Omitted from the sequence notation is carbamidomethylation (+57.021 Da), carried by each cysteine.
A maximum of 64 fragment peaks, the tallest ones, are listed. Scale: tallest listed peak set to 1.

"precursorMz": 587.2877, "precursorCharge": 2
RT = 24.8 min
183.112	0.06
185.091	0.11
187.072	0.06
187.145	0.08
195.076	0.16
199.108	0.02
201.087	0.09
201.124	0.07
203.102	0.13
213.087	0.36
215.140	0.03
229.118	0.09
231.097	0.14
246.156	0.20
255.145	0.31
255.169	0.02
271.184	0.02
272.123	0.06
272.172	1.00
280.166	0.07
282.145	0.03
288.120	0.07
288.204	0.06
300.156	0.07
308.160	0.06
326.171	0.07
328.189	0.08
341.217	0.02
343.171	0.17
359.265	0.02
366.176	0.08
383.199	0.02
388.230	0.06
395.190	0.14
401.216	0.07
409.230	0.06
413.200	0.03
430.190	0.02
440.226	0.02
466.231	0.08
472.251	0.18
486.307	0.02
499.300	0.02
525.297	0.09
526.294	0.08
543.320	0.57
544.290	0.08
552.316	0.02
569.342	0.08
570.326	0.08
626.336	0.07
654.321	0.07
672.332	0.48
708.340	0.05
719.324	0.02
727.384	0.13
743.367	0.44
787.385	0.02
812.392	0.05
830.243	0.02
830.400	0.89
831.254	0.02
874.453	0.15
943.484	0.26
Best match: ETLSAEAAEPR (fairly confident)
Mods: none | Formula: C48H80N14O20 | Calculated monoisotopic mass: 1172.5673 Da | Share of listed intensity explained: 60% | Bonds covered: 7 of 10 | From protein: Uncharacterized protein (LMXM_30_0980, E9B1P5) | Taxon: Leishmania mexicana | Measured neutral mass: 1172.561 Da | Stretches of unproven order: E1-T2, E6-A7, P10-R11
Peak identities: internal LS-H2O at 183.112, internal TL-CO at 187.145, internal AE at 201.087, internal LS at 201.124, a2 at 203.102, b2-H2O at 213.087, internal TL at 215.140, b2 at 231.097, y2-NH3 at 255.145, internal AEA at 272.123, y2 at 272.172, internal SAE at 288.120, b3-H2O at 326.171, y3-H2O at 383.199, y3 at 401.216, b4-H2O at 413.200, y4 at 472.251, y6-H2O at 654.321, y6 at 672.332, y7 at 743.367, y8-H2O at 812.392, y8 at 830.400, y9 at 943.484

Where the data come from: Origin (species): Leishmania mexicana MHOM/GT/2001/U1103. Sample conditions: strain: MHOM/GT/2001/U1103 Cas9 T7; material: flagellar skeletons (axonemes) of promastigotes; genotype: parental (Cas9 T7); extract: detergent- and salt-insoluble flagellar skeleton fraction. Digestion was done with trypsin. Setup: Q Exactive, HCD.